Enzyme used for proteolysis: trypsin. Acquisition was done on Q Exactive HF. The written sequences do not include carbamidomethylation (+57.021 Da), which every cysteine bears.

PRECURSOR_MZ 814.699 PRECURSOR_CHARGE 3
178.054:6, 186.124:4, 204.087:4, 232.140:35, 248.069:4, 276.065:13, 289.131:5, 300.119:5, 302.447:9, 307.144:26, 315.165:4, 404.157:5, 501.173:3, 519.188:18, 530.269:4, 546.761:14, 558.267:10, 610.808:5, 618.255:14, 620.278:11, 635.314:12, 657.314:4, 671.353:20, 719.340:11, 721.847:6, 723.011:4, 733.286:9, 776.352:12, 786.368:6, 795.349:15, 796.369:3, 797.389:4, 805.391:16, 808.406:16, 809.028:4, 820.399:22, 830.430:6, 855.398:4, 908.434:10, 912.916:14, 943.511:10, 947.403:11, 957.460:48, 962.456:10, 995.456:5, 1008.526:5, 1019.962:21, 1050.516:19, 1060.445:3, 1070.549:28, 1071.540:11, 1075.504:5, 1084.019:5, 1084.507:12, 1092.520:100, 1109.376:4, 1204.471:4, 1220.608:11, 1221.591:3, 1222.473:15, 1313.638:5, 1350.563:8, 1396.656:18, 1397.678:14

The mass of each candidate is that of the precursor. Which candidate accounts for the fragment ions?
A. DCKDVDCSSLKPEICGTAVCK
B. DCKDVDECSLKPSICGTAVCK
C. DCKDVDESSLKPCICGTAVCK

Option B. b and y ions that find a matching peak: 14 for A, 22 for B and 14 for C.

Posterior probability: 0.99
Annotated peaks: y2 = 307.144; y6 = 635.314; y7 = 795.349; y8 = 908.434; y9 = 995.456; y10 = 1092.520; y10^2+ = 546.761; y11 = 1220.608; y11^2+ = 610.808; y15^2+ = 855.398; y16^2+ = 912.916; y17^2+ = 962.456; y18^2+ = 1019.962; y19^2+ = 1084.019; y19^3+ = 723.011; y20^3+ = 776.352; b2 = 276.065; b3 = 404.157; b4 = 519.188; b5 = 618.255; b6 = 733.286; b9 = 1109.376; b10 = 1222.473; b11 = 1350.563; y2-H2O = 289.131; y10-NH3 = 1075.504; b4-H2O = 501.173; b10-H2O = 1204.471; a2 = 248.069; parent-NH3^3+ = 809.028